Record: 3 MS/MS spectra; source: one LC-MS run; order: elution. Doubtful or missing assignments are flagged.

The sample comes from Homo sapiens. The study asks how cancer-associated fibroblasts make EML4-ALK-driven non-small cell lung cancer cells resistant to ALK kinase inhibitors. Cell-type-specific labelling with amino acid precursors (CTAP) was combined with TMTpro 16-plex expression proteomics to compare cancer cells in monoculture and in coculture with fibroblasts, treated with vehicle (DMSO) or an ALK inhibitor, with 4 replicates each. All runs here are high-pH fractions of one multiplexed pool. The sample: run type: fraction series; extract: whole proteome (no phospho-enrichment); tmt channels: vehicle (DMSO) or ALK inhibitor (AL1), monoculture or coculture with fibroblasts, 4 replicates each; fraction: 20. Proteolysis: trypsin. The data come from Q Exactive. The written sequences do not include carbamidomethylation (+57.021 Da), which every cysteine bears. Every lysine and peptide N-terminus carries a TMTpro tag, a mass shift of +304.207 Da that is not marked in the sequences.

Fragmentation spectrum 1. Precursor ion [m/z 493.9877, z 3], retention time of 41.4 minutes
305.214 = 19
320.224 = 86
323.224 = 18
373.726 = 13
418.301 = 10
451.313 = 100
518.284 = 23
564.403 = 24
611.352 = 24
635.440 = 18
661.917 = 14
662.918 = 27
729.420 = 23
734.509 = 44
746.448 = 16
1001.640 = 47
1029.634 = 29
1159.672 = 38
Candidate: LRGDVAIK
Confidence: 95%
PTMs: only the fixed ones | Share of listed intensity explained: 42%
Labelled peaks:
intact tag: 305.214
b4++: 373.726
b1: 418.301
y2: 564.403
y3: 635.440
b4-NH3: 729.420
y4: 734.509
b4: 746.448
a7: 1001.640
b7: 1029.634

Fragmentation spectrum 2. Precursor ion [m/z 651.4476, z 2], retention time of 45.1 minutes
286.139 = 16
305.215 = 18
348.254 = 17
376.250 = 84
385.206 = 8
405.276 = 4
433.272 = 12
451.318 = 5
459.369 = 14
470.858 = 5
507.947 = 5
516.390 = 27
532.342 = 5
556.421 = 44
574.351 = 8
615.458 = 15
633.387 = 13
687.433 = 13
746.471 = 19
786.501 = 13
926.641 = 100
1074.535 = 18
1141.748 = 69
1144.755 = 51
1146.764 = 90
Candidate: unidentified

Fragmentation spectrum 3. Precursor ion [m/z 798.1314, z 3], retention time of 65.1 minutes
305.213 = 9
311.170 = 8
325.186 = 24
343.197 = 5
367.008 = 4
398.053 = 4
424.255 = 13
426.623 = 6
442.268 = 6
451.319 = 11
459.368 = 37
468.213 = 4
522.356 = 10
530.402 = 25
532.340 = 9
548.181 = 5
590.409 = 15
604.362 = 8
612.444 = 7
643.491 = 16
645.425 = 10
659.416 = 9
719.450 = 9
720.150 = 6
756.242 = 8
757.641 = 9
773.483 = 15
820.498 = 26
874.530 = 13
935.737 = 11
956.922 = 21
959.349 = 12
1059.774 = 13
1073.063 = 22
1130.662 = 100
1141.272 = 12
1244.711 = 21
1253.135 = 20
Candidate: unknown